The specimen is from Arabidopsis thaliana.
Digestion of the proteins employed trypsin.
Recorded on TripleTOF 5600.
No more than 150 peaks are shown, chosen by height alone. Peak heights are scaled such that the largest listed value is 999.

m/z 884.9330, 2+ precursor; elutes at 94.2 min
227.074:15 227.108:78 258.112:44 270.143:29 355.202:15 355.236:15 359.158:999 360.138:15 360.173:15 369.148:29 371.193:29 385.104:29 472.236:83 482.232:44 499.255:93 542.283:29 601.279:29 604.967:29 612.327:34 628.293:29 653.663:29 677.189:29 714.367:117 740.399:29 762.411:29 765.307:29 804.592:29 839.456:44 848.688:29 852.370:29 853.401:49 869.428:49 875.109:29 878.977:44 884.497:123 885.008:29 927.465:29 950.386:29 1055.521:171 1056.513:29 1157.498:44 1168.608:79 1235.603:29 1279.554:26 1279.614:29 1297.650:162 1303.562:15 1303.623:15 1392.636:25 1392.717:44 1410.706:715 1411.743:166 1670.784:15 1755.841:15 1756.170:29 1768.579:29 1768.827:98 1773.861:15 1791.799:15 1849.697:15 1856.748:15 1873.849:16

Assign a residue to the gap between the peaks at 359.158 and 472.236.
Peak-to-peak difference 113.078; matches leucine or isoleucine (L/I), residue mass 113.084.

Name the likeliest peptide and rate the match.
LQQEIQEGEIEIPEN [99%]

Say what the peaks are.
359.158 y3, 472.236 y4, 601.279 y5, 714.367 y6, 499.255 b4, 612.327 b5, 740.399 b6, 869.428 b7, 1055.521 b9, 1297.650 b11, 1410.706 b12, 482.232 b4-NH3, 1279.614 b11-H2O, 1392.717 b12-H2O, 371.193 internal QEI

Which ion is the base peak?
At m/z 359.158 the ion is y3, which denotes the last 3 residues (PEN), charge 1+.

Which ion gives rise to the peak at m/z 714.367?
The peak at m/z 714.367 is y6: the last 6 residues (IEIPEN), charge 1+.

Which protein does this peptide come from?
Large ribosomal subunit protein uL11y (RPL12B, Q9LFH5), residues 152 to 166.

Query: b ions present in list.
b4, b5, b6, b7, b9, b11 and b12.